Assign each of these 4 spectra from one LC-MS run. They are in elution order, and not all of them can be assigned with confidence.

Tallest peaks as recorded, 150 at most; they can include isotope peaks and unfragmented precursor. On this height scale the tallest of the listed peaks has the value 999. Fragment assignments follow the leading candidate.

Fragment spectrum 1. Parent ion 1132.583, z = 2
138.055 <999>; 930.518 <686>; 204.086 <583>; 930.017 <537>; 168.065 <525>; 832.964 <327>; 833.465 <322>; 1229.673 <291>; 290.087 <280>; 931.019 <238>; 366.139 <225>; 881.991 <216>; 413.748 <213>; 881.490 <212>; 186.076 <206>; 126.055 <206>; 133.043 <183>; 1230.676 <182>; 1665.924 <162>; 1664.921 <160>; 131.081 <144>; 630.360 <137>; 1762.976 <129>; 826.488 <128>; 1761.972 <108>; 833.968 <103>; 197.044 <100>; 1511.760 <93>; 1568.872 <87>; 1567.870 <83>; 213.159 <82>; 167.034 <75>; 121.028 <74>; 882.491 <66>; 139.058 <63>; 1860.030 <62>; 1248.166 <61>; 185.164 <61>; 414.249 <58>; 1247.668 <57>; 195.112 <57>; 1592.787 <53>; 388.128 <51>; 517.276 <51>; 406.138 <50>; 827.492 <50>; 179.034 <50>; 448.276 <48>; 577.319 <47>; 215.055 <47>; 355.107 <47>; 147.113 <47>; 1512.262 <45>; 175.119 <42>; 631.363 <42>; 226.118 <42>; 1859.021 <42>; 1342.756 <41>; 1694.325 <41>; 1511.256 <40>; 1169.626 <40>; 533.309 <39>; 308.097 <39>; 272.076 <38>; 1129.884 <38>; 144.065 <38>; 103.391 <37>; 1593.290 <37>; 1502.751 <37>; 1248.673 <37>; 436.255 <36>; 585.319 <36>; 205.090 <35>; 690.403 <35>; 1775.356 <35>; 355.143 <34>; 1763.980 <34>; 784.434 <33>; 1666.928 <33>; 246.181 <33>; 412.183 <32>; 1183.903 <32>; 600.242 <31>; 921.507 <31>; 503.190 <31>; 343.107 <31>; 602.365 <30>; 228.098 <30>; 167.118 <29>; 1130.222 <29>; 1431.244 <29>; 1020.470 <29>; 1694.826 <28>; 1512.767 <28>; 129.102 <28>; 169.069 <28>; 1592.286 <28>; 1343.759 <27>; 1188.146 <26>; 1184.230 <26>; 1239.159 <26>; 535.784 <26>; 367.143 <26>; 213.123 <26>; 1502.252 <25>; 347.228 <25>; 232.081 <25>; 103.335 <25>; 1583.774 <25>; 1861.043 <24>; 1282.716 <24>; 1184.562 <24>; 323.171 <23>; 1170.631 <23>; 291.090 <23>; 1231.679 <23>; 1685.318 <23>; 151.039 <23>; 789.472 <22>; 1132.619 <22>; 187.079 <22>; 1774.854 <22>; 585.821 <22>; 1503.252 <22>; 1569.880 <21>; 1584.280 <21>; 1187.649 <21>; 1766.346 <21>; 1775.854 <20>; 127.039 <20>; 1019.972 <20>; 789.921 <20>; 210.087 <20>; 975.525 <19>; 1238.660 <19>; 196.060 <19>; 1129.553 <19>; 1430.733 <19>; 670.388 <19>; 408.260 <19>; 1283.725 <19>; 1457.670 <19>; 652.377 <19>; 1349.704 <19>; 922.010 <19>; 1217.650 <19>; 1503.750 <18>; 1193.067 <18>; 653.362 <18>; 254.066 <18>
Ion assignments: y(1)-H2O at 129.102 | a(1) at 131.081 | imm. C(cam) at 133.043 | y(1) at 147.113 | b(2)-H2O at 228.098 | y(2) at 246.181 | int PPQ at 323.171 | y(3) at 347.228 | int C(cam)PP at 355.143 | b(3)-H2O at 388.128 | b(3) at 406.138 | int PPQI at 436.255 | y(4) at 448.276 | b(4) at 503.190 | int PPPPQ at 517.276 | int PPPQI at 533.309 | y(5) at 577.319 | b(5) at 600.242 | int PPPPQI at 630.360 | int PPPPQI isotope at 631.363 | int PNTQVI at 653.362 | y(6) at 690.403 | y(14)^2 at 784.434 | y(7) at 789.472 | y(15)^2 at 832.964 | y(15)^2 isotope at 833.465 | y(15)^2 2nd isotope at 833.968 | y(16)^2 at 881.490 | y(16)^2 isotope at 881.991 | y(16)^2 2nd isotope at 882.491 | y(17)-NH3^2 at 921.507 | y(17)-NH3^2 isotope at 922.010 | y(17)^2 at 930.017 | y(17)^2 isotope at 930.518 | y(17)^2 2nd isotope at 931.019 | y(11) at 1229.673 | y(11) isotope at 1230.676 | y(11) 2nd isotope at 1231.679 | y(12) at 1342.756 | y(12) isotope at 1343.759 | b(13)-H2O at 1457.670 | y(14) at 1567.870 | y(14) isotope at 1568.872 | y(14) 2nd isotope at 1569.880 | y(15) at 1664.921 | y(15) isotope at 1665.924 | y(15) 2nd isotope at 1666.928 | y(16) at 1761.972 | y(16) isotope at 1762.976 | y(16) 2nd isotope at 1763.980 | y(17) at 1859.021 | y(17) isotope at 1860.030 | y(17) 2nd isotope at 1861.043
Hits:
#1 (cam)-TSC(cam)PPPPQIPNTQVIETTVK [70%]

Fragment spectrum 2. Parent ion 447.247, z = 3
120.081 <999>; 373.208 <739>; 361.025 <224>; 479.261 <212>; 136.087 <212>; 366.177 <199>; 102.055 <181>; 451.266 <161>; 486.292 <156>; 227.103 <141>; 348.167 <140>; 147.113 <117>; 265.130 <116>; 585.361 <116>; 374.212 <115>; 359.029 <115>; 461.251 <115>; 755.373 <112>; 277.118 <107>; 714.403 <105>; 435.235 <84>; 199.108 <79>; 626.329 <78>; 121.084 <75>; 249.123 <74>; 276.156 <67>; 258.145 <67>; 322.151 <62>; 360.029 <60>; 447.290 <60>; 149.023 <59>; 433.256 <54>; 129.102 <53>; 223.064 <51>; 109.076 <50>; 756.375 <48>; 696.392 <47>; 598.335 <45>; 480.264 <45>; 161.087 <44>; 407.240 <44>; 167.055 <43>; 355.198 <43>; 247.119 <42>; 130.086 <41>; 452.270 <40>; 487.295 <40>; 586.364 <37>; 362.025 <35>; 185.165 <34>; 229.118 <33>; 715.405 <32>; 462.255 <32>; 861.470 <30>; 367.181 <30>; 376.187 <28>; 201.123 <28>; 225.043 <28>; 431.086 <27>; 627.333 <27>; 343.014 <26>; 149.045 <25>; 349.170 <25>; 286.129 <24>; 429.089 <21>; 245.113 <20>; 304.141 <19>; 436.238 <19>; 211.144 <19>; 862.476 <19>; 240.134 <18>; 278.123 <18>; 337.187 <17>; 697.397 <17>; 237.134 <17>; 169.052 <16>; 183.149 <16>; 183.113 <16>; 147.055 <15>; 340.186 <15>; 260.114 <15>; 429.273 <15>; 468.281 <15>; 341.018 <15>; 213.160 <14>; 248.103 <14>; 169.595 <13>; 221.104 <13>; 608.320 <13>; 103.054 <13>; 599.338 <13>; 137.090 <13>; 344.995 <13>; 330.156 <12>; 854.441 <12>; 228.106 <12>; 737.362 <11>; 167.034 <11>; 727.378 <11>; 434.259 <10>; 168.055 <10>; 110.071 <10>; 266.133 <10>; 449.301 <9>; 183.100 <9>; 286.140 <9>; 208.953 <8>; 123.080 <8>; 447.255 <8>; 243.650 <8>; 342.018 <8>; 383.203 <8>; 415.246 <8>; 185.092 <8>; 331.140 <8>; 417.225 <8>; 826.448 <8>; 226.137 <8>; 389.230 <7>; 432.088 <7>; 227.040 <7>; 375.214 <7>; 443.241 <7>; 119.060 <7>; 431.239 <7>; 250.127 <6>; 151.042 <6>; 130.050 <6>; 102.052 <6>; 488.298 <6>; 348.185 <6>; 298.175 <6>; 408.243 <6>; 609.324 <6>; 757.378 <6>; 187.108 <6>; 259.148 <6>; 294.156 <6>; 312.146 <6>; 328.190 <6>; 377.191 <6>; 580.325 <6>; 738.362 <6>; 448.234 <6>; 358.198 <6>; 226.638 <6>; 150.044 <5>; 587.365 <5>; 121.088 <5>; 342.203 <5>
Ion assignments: imm. E at 102.055 | imm. H at 110.071 | imm. F at 120.081 | imm. F isotope at 121.084 | y(1)-H2O at 129.102 | y(1)-NH3 at 130.086 | a(1) at 136.087 | a(1) isotope at 137.090 | y(1) at 147.113 | int LP-CO at 183.149 | int VL-CO at 185.165 | y(3)^2 at 187.108 | int PE-CO at 199.108 | int EV-CO at 201.123 | int LP at 211.144 | int VL at 213.160 | int PE at 227.103 | int PE isotope at 228.106 | int EV at 229.118 | a(2) at 237.134 | b(4)^2 at 240.134 | y(4)^2 at 243.650 | b(2)-H2O at 247.119 | int FE-CO at 249.123 | int FE-CO isotope at 250.127 | y(2)-H2O at 258.145 | y(2)-H2O isotope at 259.148 | b(2) at 265.130 | b(2) isotope at 266.133 | y(2) at 276.156 | int FE at 277.118 | int FE isotope at 278.123 | int LPE at 340.186 | int EVL at 342.203 | b(3)-H2O at 348.167 | b(3)-H2O isotope at 349.170 | y(3)-H2O at 355.198 | b(3) at 366.177 | b(3) isotope at 367.181 | y(3) at 373.208 | y(3) isotope at 374.212 | y(3) 2nd isotope at 375.214 | int FEV at 376.187 | int FEV isotope at 377.191 | y(7)^2 at 431.239 | a(4) at 451.266 | a(4) isotope at 452.270 | b(4)-H2O at 461.251 | b(4)-H2O isotope at 462.255 | y(4)-H2O at 468.281 | b(4) at 479.261 | b(4) isotope at 480.264 | y(4) at 486.292 | y(4) isotope at 487.295 | y(4) 2nd isotope at 488.298 | y(5) at 585.361 | y(5) isotope at 586.364 | y(5) 2nd isotope at 587.365 | a(5) at 598.335 | a(5) isotope at 599.338 | b(5)-H2O at 608.320 | b(5)-H2O isotope at 609.324 | b(5) at 626.329 | b(5) isotope at 627.333 | y(6)-H2O at 696.392 | y(6)-H2O isotope at 697.397 | y(6) at 714.403 | y(6) isotope at 715.405 | a(6) at 727.378 | b(6)-H2O at 737.362 | b(6)-H2O isotope at 738.362 | b(6) at 755.373 | b(6) isotope at 756.375 | b(6) 2nd isotope at 757.378 | a(7) at 826.448 | b(7) at 854.441 | y(7) at 861.470 | y(7) isotope at 862.476
Hits:
#1 (+26)-HTTIFEVLPEK [90%]

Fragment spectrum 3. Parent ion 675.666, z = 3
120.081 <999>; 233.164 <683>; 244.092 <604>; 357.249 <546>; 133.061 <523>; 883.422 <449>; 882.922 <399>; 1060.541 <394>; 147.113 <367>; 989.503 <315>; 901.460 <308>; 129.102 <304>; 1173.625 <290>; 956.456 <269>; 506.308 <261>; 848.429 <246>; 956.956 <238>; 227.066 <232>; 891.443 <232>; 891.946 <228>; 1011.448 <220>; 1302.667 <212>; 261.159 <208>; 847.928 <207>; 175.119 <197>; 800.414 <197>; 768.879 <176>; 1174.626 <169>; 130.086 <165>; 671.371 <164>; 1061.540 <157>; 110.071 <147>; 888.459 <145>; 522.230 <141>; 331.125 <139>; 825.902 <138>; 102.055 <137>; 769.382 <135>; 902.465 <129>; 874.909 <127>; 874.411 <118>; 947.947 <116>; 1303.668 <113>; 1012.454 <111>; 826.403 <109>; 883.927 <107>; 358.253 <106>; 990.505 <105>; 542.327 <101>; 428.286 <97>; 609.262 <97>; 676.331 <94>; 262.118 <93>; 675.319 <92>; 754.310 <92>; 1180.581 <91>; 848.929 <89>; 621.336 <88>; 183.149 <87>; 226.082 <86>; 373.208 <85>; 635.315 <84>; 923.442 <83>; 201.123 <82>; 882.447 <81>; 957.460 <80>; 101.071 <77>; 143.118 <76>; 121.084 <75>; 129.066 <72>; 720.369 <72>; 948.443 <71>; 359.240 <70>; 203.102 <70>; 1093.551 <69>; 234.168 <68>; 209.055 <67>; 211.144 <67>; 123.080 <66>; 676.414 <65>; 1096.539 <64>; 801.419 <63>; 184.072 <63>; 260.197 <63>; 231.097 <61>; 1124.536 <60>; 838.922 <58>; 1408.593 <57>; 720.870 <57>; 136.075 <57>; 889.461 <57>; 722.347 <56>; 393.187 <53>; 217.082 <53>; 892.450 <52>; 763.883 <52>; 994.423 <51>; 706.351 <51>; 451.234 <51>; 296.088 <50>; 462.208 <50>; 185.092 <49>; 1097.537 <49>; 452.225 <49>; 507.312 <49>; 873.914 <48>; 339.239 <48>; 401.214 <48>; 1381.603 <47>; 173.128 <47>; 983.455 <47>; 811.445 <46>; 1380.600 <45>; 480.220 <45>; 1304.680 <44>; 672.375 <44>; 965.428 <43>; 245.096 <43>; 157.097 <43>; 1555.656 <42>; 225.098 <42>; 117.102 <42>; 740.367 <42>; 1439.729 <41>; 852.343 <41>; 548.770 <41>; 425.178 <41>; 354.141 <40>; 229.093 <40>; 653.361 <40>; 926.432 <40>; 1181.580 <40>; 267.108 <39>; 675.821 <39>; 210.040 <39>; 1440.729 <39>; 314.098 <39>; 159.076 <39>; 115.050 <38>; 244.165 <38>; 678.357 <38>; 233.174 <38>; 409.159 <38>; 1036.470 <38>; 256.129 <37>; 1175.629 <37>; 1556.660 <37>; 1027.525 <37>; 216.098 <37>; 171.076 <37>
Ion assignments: nothing assigned
Hits: unidentified

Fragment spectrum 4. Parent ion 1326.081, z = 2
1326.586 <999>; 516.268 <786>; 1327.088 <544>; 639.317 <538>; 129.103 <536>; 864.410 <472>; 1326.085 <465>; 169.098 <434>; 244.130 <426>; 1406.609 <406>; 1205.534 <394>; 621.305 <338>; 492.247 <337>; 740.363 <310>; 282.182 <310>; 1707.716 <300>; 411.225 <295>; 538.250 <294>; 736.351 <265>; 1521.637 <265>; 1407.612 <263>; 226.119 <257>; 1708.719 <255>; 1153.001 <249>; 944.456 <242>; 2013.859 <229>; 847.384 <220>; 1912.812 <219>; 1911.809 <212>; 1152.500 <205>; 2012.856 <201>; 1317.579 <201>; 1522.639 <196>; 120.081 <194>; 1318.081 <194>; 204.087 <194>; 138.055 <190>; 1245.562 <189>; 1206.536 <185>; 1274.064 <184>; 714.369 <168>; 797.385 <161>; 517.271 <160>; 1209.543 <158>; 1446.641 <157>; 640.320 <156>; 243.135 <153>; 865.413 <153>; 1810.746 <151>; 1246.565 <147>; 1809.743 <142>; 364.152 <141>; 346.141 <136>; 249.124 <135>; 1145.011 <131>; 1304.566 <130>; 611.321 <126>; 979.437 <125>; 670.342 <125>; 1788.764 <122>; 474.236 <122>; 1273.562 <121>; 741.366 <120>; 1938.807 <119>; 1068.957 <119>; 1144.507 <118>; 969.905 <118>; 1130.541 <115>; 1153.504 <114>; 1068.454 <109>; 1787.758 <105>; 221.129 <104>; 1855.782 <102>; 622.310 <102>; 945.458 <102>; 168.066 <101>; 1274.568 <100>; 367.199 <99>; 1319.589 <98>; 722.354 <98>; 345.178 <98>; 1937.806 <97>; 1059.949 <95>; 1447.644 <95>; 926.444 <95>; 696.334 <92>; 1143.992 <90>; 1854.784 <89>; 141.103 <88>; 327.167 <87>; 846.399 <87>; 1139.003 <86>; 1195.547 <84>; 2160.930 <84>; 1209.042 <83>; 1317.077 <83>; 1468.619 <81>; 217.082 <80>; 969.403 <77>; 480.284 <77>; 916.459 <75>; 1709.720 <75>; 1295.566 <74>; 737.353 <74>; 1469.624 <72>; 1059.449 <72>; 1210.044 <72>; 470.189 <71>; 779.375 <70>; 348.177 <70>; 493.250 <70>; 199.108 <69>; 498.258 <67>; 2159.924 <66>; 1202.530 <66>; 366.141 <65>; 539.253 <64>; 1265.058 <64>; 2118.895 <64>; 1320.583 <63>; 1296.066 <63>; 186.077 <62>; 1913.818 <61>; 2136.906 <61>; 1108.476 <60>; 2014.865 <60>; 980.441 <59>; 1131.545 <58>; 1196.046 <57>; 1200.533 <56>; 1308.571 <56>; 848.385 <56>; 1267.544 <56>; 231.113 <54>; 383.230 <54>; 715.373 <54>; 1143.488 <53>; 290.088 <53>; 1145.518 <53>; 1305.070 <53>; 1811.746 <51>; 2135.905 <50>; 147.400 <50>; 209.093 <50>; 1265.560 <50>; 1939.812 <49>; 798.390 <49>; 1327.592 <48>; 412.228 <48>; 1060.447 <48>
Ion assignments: imm. F at 120.081 | int PA-CO at 141.103 | int PA at 169.098 | int PT at 199.108 | y(2)-H2O at 217.082 | a(2) at 221.129 | int QP at 226.119 | b(2)-H2O at 231.113 | int IE at 243.135 | int DK at 244.130 | b(2) at 249.124 | int PAI at 282.182 | int QPT at 327.167 | int TDK at 345.178 | b(3)-H2O at 346.141 | y(3) at 348.177 | b(3) at 364.152 | int PTPA at 367.199 | int TPAI at 383.230 | int PAIE at 411.225 | int PAIE isotope at 412.228 | b(4)-H2O at 474.236 | int PTPAI at 480.284 | b(4) at 492.247 | b(4) isotope at 493.250 | y(5)-H2O at 498.258 | y(5) at 516.268 | y(5) isotope at 517.271 | a(5) at 611.321 | b(5)-H2O at 621.305 | b(5)-H2O isotope at 622.310 | b(5) at 639.317 | b(5) isotope at 640.320 | y(7) at 714.369 | y(7) isotope at 715.373 | b(6)-H2O at 722.354 | b(6) at 740.363 | b(6) isotope at 741.366 | b(7)-H2O at 779.375 | b(7) at 797.385 | b(7) isotope at 798.390 | a(8) at 916.459 | b(8)-H2O at 926.444 | b(8) at 944.456 | b(8) isotope at 945.458 | b(16)^2 at 969.403 | b(16)^2 isotope at 969.905 | y(9) at 979.437 | y(9) isotope at 980.441 | b(18)-H2O^2 at 1059.449 | b(18)-H2O^2 isotope at 1059.949 | b(18)-H2O^2 2nd isotope at 1060.447 | b(18)^2 at 1068.454 | b(18)^2 isotope at 1068.957 | y(10) at 1108.476 | b(9) at 1130.541 | b(9) isotope at 1131.545 | b(20)-H2O^2 at 1143.488 | b(20)-NH3^2 at 1143.992 | b(20)^2 at 1152.500 | b(20)^2 isotope at 1153.001 | b(20)^2 2nd isotope at 1153.504 | y(11) at 1205.534 | y(11) isotope at 1206.536 | b(21)^2 at 1209.042 | b(21)^2 isotope at 1209.543 | b(21)^2 2nd isotope at 1210.044 | b(10) at 1245.562 | b(10) isotope at 1246.565 | b(22)-NH3^2 at 1265.058 | b(22)-NH3^2 isotope at 1265.560 | b(22)^2 at 1273.562 | b(22)^2 isotope at 1274.064 | b(22)^2 2nd isotope at 1274.568 | p-H2O^2 at 1317.077 | p-NH3^2 at 1317.579 | p-NH3^2 isotope at 1318.081 | p^2 at 1326.085 | p^2 isotope at 1326.586 | p^2 2nd isotope at 1327.088 | p^2 3rd isotope at 1327.592 | y(13) at 1406.609 | y(13) isotope at 1407.612 | b(12) at 1446.641 | b(12) isotope at 1447.644 | y(14) at 1521.637 | y(14) isotope at 1522.639 | y(15) at 1707.716 | y(15) isotope at 1708.719 | y(15) 2nd isotope at 1709.720 | b(15) at 1809.743 | b(15) isotope at 1810.746 | b(15) 2nd isotope at 1811.746 | y(16) at 1854.784 | y(16) isotope at 1855.782 | y(17) at 1911.809 | y(17) isotope at 1912.812 | y(17) 2nd isotope at 1913.818 | b(16) at 1937.806 | b(16) isotope at 1938.807 | b(16) 2nd isotope at 1939.812 | y(18) at 2012.856 | y(18) isotope at 2013.859 | y(18) 2nd isotope at 2014.865 | b(18) at 2135.905 | b(18) isotope at 2136.906 | y(19) at 2159.924 | y(19) isotope at 2160.930
Hits:
#1 FTDKFTGFWDSNPEDQPTPAIES with a sodium ion in place of a proton (+21.982 Da); the site is not settled [90%]

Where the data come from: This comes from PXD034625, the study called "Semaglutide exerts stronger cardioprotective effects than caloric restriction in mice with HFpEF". Source organism: Mus musculus. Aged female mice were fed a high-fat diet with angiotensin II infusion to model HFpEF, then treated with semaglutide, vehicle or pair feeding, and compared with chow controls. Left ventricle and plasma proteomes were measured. Recorded for this sample: material: blood plasma. For digestion, trypsin was used. MS2 fragmentation method: HCD.